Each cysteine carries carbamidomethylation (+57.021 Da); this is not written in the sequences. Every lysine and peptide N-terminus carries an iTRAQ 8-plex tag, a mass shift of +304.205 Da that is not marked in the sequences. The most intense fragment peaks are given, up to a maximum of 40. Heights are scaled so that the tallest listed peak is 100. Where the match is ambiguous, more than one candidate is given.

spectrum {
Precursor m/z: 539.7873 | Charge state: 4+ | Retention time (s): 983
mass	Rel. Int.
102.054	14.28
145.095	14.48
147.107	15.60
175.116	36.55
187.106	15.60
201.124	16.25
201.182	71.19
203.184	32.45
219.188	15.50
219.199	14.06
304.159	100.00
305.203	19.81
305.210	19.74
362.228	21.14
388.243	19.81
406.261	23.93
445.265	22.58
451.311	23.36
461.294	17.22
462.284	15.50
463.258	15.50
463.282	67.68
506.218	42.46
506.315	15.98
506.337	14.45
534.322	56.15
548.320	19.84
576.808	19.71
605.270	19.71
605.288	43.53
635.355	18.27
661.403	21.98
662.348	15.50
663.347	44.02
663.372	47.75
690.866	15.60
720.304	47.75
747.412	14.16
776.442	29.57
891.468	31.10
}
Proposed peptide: TGAELDIKDVSDER
Estimated probability: 0.99
Modifications: only the fixed ones
Calculated mass: 2155.1582 Da
Precursor error: -17.6 ppm
Matched intensity: 59%
Bonds covered: 12 of 13
Species: Rattus norvegicus
Stretches of unproven order: S11-D12
Peak labels:
imm. E	102.05
y1	175.12
internal VS	187.11
y2	304.16
whole tag	305.21
b1	406.26
b2-H2O	445.27
b2	463.28
y4	506.22
a3	506.32
b3	534.32
y7 2+	576.81
y5	605.29
b4	663.37
y9 2+	690.87
y6	720.30
y10 2+	747.41
b5	776.44
b6	891.47

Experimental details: Source species: Rattus norvegicus. Whole brains (3 pooled per tube) lysed in SDS buffer, reduced, alkylated, trypsin digested, iTRAQ 8-plex labelled, high-pH reversed-phase fractionated into 12 fractions, nano-LC C18 with data-dependent acquisition on a TripleTOF 5600. Sample details: strain: Sprague-Dawley; material: whole brain tissue; time: 24 h after surgery; mixed groups: cecal ligation and puncture sepsis and sham surgery. Digestion enzyme: trypsin. For these measurements the instrument was TripleTOF 5600.